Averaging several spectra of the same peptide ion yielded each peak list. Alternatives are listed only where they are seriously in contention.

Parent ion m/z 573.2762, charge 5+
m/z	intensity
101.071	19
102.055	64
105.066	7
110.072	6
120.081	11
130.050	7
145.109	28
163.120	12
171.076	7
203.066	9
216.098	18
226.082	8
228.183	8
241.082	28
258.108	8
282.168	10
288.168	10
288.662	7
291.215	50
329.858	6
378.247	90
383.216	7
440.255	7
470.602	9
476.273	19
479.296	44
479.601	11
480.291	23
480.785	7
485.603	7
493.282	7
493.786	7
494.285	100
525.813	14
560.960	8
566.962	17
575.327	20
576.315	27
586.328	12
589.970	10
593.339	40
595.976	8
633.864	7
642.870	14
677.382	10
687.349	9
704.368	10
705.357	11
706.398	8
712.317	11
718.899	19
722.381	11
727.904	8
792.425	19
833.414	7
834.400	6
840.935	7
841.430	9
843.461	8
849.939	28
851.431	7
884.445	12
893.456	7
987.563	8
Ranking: {"(itraq4)-HTFGQK(itraq4)PSLS(ph)TEDSQEENTSK(itraq4)": "more likely than not", "(itraq4)-HTFGQK(itraq4)PS(ph)LSTEDSQEENTSK(itraq4)": "less likely", "(itraq4)-HTFGQK(itraq4)PSLST(ph)EDSQEENTSK(itraq4)": "less likely"}
The peaks do not settle the modification site.
Source protein: FYN-binding protein 1 (Fyb1, O35601)
Protein positions: 194-214
Organism: Mus musculus
Fragment ions under the best match:
101.071,Imm-Q
102.055,Imm-E
110.072,Imm-H
120.081,Imm-F
145.109,cleaved tag
203.066,DS internal
216.098,SQ internal
258.108,QE internal
282.168,b1+
288.168,y4-H2O++
288.662,y4-NH3++
291.215,y1+
329.858,b6+++
378.247,y2+
383.216,b2+
479.296,y3+
480.291,y3+ 13C
494.285,b6++
575.327,y4-H2O+
576.315,y4-NH3+
586.328,b8++
593.339,y4+
633.864,b9-H2O++
642.870,b9++
677.382,b10-H3PO4++
704.368,y5-H2O+
705.357,y5-NH3+
722.381,y5+
727.904,b11-H3PO4++
792.425,b12-H3PO4++
833.414,y6-H2O+
834.400,y6-NH3+
849.939,b13-H3PO4++
851.431,y6+
893.456,b14-H3PO4++
987.563,b6+

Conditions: In terms of species, the sample is from Mus musculus. MS2 fragmentation method: HCD.